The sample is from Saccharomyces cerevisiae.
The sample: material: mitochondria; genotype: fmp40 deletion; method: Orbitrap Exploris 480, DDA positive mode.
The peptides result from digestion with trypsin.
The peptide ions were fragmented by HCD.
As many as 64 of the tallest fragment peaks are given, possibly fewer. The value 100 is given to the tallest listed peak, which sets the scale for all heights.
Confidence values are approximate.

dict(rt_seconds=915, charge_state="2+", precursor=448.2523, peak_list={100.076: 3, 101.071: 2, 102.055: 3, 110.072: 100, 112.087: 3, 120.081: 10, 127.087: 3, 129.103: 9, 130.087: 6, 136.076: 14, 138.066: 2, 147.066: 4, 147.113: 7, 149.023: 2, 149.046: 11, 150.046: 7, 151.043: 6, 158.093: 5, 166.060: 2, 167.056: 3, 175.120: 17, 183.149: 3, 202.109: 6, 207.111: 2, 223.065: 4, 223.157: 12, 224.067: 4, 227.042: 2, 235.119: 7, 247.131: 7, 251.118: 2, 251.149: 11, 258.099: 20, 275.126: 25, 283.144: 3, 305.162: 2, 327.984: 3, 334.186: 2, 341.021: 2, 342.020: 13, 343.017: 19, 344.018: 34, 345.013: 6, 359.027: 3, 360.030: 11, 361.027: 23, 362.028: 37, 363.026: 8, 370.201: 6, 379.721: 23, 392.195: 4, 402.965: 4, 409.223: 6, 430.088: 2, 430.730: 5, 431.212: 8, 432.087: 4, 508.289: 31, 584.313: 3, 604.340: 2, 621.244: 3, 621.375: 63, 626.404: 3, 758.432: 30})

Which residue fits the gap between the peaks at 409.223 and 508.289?
Difference 99.066, in line with valine (V) (residue mass 99.068).

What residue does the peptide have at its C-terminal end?
Arginine [R].

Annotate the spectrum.
immonium H 110.072, immonium R-17 112.087, immonium F 120.081, y(1)-17 158.093, y(1) 175.120, int(HL-28) 223.157, a(2) 247.131, int(HL) 251.149, b(2) 275.126, y(2)-17 305.162, b(3)-18 370.201, y(6)^2 379.721, y(3)-17 392.195, y(3) 409.223, y(4) 508.289, y(5) 621.375, y(6) 758.432

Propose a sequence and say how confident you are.
HHLVSFR
Confidence in the match: 0.99
Competing matches: none found